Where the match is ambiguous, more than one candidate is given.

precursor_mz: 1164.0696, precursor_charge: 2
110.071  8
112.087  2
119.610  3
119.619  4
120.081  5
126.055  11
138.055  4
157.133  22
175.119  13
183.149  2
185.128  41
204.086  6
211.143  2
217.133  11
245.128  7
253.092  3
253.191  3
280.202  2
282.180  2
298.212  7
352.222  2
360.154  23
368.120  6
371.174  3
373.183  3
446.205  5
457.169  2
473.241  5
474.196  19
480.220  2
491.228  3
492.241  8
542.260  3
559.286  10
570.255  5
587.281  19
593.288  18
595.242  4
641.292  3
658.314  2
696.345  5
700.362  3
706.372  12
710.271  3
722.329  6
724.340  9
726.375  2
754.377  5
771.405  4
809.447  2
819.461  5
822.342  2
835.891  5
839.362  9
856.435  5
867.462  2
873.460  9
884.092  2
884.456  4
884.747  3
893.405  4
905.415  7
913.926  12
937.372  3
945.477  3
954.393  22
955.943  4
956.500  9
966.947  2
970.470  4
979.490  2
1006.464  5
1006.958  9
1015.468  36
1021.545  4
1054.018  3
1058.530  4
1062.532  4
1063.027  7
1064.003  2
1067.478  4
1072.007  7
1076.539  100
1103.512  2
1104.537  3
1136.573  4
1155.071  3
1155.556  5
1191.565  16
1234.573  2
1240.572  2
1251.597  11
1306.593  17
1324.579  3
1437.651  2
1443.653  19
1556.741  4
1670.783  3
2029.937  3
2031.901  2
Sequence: ALLPFDNLHDDPC(cam)LLTN(hexnac)R
Confidence: fairly high, 90%
Mods: carbamidomethylation on C13 and an N-acetylhexosamine on N17 | Theoretical neutral mass: 2326.1263 Da | Error: -0.7 ppm | Explained intensity: 71% | Order not fixed by the main ion series: A1-L2
Identified fragments: 110.071 -> imm. H | 112.087 -> imm. R-NH3 | 120.081 -> imm. F | 157.133 -> a2 | 175.119 -> y1 | 183.149 -> internal LP-CO | 185.128 -> b2 | 211.143 -> internal LP | 217.133 -> internal PF-CO | 245.128 -> internal PF | 253.092 -> internal HD | 280.202 -> b3-H2O | 298.212 -> b3 | 360.154 -> internal PFD | 368.120 -> internal HDD | 371.174 -> internal PC(cam)L | 473.241 -> internal LPFD | 474.196 -> internal PFDN | 480.220 -> internal DNLH | 492.241 -> y2 | 587.281 -> internal PFDNL | 593.288 -> y3 | 706.372 -> y4 | 722.329 -> y10 2+ | 724.340 -> internal PFDNLH | 754.377 -> b7-NH3 | 771.405 -> b7 | 819.461 -> y5 | 835.891 -> y12 2+ | 867.462 -> b8-NH3 | 893.405 -> y13 2+ | 966.947 -> y14 2+ | 979.490 -> y6 | 1006.464 -> y15-H2O 2+ | 1006.958 -> y15-NH3 2+ | 1015.468 -> y15 2+ | 1021.545 -> b9 | 1058.530 -> y7-H2O | 1072.007 -> y16 2+ | 1076.539 -> y7 | 1136.573 -> b10 | 1155.071 -> p-H2O 2+ | 1155.556 -> p-NH3 2+ | 1191.565 -> y8 | 1234.573 -> b11-NH3 | 1251.597 -> b11 | 1306.593 -> y9 | 1443.653 -> y10 | 1556.741 -> y11 | 1670.783 -> y12 | 2029.937 -> y15

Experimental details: The study covers Mycobacterium tuberculosis and Homo sapiens. Proteomic survey of sputum and blood plasma from people with active tuberculosis, latent tuberculosis and healthy individuals, aiming to find biomarkers that distinguish infection outcomes. The sample: extract: FASP tryptic digest. The proteins had been digested by trypsin. The measurements used Q Exactive as the mass spectrometer and HCD for fragmentation.